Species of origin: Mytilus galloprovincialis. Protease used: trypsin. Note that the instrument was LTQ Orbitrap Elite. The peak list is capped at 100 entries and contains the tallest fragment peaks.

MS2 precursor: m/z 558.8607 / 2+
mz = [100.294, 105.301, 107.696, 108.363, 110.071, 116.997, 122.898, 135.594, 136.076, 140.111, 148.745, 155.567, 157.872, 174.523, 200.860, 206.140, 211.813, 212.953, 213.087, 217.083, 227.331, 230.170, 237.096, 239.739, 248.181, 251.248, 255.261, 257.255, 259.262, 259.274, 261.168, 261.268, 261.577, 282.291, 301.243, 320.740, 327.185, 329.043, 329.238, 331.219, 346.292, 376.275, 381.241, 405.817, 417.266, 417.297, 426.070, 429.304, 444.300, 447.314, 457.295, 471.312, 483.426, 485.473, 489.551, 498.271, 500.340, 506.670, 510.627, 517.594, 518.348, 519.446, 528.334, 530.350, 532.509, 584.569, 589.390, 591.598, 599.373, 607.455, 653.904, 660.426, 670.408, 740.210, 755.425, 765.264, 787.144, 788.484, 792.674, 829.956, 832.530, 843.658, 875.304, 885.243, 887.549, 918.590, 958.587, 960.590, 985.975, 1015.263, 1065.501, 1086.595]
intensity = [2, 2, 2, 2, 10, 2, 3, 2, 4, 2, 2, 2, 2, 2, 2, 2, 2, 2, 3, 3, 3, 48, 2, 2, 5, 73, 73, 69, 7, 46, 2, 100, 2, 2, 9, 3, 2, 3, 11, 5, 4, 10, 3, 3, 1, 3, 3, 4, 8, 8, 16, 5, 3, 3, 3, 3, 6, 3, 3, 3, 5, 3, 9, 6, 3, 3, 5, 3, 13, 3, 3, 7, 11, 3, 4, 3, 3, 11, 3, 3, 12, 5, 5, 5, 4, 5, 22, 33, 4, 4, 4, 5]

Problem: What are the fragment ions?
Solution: {"tag ion": 230.170, "b2": 457.295, "b4": 599.373, "b5": 670.408, "y6": 788.484, "b1": 329.238, "y1": 376.275, "a1": 301.243, "b3": 528.334, "y2": 447.314, "y5": 660.426, "a3": 500.340, "y4": 589.390, "y3": 518.348, "a2": 429.304}

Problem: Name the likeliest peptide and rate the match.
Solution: (tmt)-VQAAAAK(tmt) [0.99]

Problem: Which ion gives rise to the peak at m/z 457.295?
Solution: m/z 457.295 is labelled b2, which refers to the first 2 residues (VQ), charge 1+.

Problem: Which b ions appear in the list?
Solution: b1, b2, b3, b4 and b5.